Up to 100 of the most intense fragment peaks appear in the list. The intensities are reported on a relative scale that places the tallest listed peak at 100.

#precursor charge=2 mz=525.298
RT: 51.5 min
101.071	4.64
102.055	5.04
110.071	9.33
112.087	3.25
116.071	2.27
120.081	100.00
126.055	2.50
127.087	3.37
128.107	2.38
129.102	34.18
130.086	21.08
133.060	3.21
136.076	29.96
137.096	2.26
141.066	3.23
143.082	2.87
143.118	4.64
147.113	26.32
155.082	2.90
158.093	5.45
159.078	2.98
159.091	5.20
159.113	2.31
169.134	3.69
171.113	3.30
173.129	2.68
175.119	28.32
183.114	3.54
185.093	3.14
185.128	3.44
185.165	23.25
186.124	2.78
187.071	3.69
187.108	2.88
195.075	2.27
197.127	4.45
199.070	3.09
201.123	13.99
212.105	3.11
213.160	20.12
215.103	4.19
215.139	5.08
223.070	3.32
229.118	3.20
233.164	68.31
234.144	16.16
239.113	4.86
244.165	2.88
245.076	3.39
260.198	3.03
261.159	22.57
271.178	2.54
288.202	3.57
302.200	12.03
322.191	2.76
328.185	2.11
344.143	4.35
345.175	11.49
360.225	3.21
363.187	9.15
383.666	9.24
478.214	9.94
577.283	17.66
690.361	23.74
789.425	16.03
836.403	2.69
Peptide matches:
1. FIVIVDESK (very strong)
Modified residues: none | Molecular formula: C49H80N10O15 | Monoisotopic mass: 1048.5805 Da | Matched intensity: 66% | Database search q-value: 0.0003 | Protein: ribose-5-phosphate isomerase (PTTT1_LOCUS7444, A0A8J9TF24) | Residues: 163-171 | Measured neutral mass: 1048.581 Da
Fragment ions:
  147.113 y1
  234.144 y2
  363.187 y3
  478.214 y4
  577.283 y5
  690.361 y6
  789.425 y7
  261.159 b2
  360.225 b3
  129.102 y1-H2O
  130.086 y1-NH3
  345.175 y3-H2O
  233.164 a2
  185.165 int. IV-CO
  187.108 int. VD-CO
  213.160 int. IV
  215.103 int. VD
  245.076 int. DE
  328.185 int. IVD
  344.143 int. VDE
  102.055 immonium E
  120.081 immonium F

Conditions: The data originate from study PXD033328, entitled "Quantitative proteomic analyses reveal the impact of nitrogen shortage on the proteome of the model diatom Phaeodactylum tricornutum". The sample was sourced from Phaeodactylum tricornutum. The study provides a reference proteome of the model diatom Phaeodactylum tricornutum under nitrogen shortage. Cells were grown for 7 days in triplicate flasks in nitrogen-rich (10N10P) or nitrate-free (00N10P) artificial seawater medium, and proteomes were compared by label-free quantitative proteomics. Experimental condition: strain: Pt1 CCMP2561; material: cells; time: 7 days. Proteins were subjected to digestion with trypsin. Acquisition details: instrument Q Exactive HF, fragmentation HCD.